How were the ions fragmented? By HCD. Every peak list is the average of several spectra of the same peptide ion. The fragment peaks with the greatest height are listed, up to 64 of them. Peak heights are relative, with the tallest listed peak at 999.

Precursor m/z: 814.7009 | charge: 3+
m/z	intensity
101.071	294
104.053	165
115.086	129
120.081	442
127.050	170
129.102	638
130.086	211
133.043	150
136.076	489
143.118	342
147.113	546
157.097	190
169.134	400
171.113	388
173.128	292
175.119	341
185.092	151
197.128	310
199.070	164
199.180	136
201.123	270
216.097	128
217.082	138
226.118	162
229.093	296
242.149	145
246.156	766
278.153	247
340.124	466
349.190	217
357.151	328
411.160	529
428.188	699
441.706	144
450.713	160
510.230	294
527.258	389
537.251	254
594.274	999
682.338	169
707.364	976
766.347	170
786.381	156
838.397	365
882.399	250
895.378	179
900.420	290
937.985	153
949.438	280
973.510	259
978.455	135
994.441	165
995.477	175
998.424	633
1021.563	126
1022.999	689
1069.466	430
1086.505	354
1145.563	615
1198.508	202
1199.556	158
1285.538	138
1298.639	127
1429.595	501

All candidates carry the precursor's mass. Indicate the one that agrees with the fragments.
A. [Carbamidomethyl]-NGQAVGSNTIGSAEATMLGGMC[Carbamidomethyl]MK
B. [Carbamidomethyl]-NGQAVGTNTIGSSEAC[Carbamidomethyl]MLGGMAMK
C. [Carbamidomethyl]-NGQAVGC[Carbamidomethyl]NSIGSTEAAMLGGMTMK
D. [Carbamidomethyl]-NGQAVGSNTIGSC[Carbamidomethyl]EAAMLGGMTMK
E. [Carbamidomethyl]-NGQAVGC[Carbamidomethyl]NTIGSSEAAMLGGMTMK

B ([Carbamidomethyl]-NGQAVGTNTIGSSEAC[Carbamidomethyl]MLGGMAMK). Matched b and y ions by option: 6 for A, 17 for B, 7 for C, 7 for D and 7 for E.

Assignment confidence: firm
Annotation:
mz,ion
101.07,imm. Q
104.05,imm. M
129.10,y1-H2O
130.09,y1-NH3
133.04,imm. C(cam)
143.12,int. AV-CO
147.11,y1
157.10,int. VG
171.11,int. AV
199.07,int. SE-H2O
216.10,int. TN
217.08,int. SE
229.09,b2
278.15,y2
340.12,b3-NH3
349.19,y3
357.15,b3
411.16,b4-NH3
428.19,b4
510.23,b5-NH3
527.26,b5
537.25,y5
594.27,y6
707.36,y7
838.40,y8
882.40,b9-H2O
900.42,b9
998.42,y9
1069.47,y10
1198.51,y11
1285.54,y12
1429.60,y14